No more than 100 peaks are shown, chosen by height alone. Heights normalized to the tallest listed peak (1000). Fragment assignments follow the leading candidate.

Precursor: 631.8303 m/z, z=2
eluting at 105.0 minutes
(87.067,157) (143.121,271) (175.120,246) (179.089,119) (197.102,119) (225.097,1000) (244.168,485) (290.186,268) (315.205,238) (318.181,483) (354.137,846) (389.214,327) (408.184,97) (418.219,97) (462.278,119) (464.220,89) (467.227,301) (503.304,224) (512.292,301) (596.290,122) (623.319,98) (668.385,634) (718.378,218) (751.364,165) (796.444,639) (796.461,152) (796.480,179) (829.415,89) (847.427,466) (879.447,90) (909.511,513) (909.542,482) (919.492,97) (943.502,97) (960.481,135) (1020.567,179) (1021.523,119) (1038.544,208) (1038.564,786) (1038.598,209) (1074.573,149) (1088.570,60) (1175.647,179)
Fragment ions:
175.12 → y1 +R
512.29 → y4 +SHI
668.39 → y6 +GV
796.44 → y7 +Q
909.51 → y8 +I
1038.56 → y9 +E
1175.65 → y10 +H
225.10 → b2 +SH
354.14 → b3 +E
467.23 → b4 +I
751.36 → b7 +QGV
1088.57 → b10 +SHI
1020.57 → y9-H2O
1021.52 → y9-NH3
197.10 → a2
623.32 → p-NH3++
Match: SHEIQGVSHIR
Confidence: 50%
Other contenders: SHELQGVSHIR 50%
Measured neutral mass: 1261.646 Da

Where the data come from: The peptides come from proteins digested with trypsin.